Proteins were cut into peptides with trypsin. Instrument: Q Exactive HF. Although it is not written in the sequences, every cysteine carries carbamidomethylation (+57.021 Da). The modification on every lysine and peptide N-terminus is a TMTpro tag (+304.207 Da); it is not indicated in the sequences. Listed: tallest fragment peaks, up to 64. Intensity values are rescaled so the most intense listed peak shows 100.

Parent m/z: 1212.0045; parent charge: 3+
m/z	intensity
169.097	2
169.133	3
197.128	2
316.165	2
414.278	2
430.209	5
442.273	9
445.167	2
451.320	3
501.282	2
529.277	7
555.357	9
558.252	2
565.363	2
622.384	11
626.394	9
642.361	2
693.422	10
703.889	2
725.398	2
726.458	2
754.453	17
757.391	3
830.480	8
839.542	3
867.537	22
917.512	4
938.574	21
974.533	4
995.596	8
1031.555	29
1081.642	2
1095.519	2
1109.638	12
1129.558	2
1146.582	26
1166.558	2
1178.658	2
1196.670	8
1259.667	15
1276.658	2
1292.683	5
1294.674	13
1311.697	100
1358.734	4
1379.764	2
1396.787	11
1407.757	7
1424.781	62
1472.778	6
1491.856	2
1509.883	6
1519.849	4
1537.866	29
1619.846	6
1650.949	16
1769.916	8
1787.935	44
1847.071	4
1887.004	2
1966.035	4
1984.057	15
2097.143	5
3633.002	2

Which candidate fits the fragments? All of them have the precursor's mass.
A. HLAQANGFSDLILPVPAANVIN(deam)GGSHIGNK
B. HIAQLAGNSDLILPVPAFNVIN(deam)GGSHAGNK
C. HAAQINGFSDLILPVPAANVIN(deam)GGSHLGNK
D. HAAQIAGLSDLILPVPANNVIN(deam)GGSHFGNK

Option B, HIAQLAGNSDLILPVPAFNVIN(deam)GGSHAGNK.

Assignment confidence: 99%
What each peak is:
1311.70,b(10)
1424.78,b(11)
1787.94,y(15)
1031.56,y(8)
1537.87,b(12)
1146.58,y(9)
867.54,b(5)
938.57,b(6)
754.45,b(4)
1650.95,b(13)
1259.67,y(10)
1984.06,y(17)
1294.67,b(10)-NH3
1109.64,b(8)
1396.79,a(11)
622.38,y(3)
693.42,y(4)
555.36,b(2)
442.27,b(1)
626.39,b(3)
830.48,y(5)
1196.67,b(9)
1769.92,y(15)-H2O
995.60,b(7)
529.28,internal PAFNV
1407.76,b(11)-NH3
1472.78,y(12)
1619.85,y(13)
430.21,internal PAFN
2097.14,y(18)
1358.73,y(11)
974.53,y(7)
917.51,y(6)
1519.85,b(12)-H2O
1966.04,y(17)-H2O
1847.07,b(15)
169.13,internal PV-CO
451.32,y(1)
839.54,a(5)
316.17,internal PAF
169.10,internal PA
642.36,internal PAFNVI
1178.66,b(9)-H2O
1081.64,a(8)
197.13,internal PV
703.89,b(11)-H2O^2+
565.36,y(2)
726.46,a(4)
414.28,a(1)
1887.00,y(16)
1129.56,y(9)-NH3